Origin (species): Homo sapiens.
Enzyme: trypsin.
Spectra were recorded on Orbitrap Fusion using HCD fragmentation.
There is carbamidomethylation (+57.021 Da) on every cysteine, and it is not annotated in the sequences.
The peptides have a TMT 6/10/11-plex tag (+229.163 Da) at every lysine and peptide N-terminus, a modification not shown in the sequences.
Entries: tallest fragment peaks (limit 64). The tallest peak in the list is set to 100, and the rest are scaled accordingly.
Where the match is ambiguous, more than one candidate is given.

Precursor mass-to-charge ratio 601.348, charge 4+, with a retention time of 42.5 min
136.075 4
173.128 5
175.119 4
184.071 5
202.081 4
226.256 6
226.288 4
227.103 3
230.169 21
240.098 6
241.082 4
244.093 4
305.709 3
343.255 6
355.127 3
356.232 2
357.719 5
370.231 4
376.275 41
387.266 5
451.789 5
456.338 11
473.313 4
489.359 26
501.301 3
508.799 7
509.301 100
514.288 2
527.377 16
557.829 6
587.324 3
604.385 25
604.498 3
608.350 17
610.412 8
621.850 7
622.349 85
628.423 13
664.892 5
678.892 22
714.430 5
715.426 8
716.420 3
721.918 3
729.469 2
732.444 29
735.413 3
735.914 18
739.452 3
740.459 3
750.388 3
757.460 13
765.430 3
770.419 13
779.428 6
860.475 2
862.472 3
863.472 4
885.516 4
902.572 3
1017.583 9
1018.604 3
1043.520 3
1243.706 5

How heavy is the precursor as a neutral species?
A neutral mass of 2401.363 Da follows from (m/z − 1.00728) × 4.

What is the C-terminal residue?
Lysine (K)

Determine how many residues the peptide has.
The peptide has 15 residues.

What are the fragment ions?
376.275 y1, 489.359 y2, 604.385 y3, 732.444 y4, 387.266 b3^2, 902.572 b4, 451.789 b4^2, 509.301 b5^2, 557.829 b6^2, 622.349 b7^2, 678.892 b8^2, 735.914 b9^2, 779.428 b10^2, 714.430 y4-18, 357.719 y4-18^2, 770.419 b10-18^2, 184.071 internal NS-18, 202.081 internal NS, 227.103 internal PE, 244.093 internal QD, 230.169 whole tag

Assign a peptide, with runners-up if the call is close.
{"SKVEDPEINSIQDIK": 0.99}

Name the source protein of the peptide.
Protein RRP5 homolog (PDCD11, Q14690), residues 1308 to 1322.

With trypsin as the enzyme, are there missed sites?
The missed-cleavage count is 1, with no cut after K2.